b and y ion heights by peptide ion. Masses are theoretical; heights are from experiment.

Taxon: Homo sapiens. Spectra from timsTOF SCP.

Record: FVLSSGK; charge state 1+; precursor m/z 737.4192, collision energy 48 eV
247.144 59 b2
291.166 37 y3
360.228 35 b3
378.198 55 y4
447.260 42 b4
491.282 100 y5
590.351 30 y6

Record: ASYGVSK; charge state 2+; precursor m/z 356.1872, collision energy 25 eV
234.145 52 y2
333.213 58 y3
390.235 92 y4
553.298 100 y5
565.262 36 b6
640.330 87 y6

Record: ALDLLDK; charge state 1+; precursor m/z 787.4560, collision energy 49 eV
262.140 86 y2
300.155 46 b3
375.224 40 y3
413.239 59 b4
488.308 100 y4
526.324 43 b5
603.335 44 y5
641.350 35 b6
716.419 30 y6

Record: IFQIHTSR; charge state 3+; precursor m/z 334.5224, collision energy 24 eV
250.632 81 y4++
262.151 19 y2
307.174 80 y5++
363.199 65 y3
371.204 53 y6++
500.258 41 y4
613.342 100 y5
741.400 62 y6

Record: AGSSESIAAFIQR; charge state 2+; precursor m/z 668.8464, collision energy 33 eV
303.178 54 y2
416.262 53 y3
432.173 100 b5
519.205 38 b6
563.330 62 y4
632.289 54 b7
634.367 90 y5
703.326 73 b8
705.404 68 y6
818.488 54 y7
905.520 48 y8
1034.515 35 b11
1034.563 32 y9
1121.595 6 y10
1208.627 17 y11

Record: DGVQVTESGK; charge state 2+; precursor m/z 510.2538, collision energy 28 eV
272.124 13 b3
291.166 38 y3
400.183 42 b4
420.209 34 y4
499.251 30 b5
521.257 25 y5
620.325 57 y6
729.341 31 b7
748.384 100 y7
847.452 21 y8

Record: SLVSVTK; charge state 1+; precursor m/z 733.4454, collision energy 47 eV
201.123 50 b2
248.160 61 y2
300.192 29 b3
347.229 50 y3
387.224 100 b4
434.261 77 y4
486.292 51 b5
533.329 57 y5
587.340 67 b6
646.413 22 y6

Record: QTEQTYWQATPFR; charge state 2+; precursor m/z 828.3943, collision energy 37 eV
359.156 62 b3
419.240 100 y3
487.215 23 b4
520.288 55 y4
588.262 11 b5
591.325 41 y5
719.383 61 y6
905.463 70 y7
1136.501 58 b9
1169.574 55 y9

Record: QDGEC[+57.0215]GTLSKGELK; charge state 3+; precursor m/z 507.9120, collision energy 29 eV
260.197 100 y2
331.198 58 y6++
387.740 47 y7++
389.239 44 y3
430.157 20 b4
438.263 52 y8++
446.261 51 y4
466.774 39 y9++
546.790 95 y10++
574.356 33 y5
611.311 42 y11++
639.822 10 y12++
661.388 36 y6
697.335 51 y13++
774.472 21 y7
875.520 42 y8
932.541 24 y9
1092.572 34 y10

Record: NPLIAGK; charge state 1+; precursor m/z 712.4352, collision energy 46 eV
275.171 55 y3
325.187 100 b3
388.255 53 y4
438.271 42 b4
501.340 36 y5
509.308 20 b5
598.392 62 y6

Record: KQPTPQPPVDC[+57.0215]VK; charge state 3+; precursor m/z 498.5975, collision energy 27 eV
257.161 40 b2
276.661 97 b5++
359.184 48 y6++
407.710 100 y7++
455.261 82 b4
521.239 63 y4
552.314 70 b5
620.307 68 y5
680.373 50 b6
717.360 92 y6
814.413 76 y7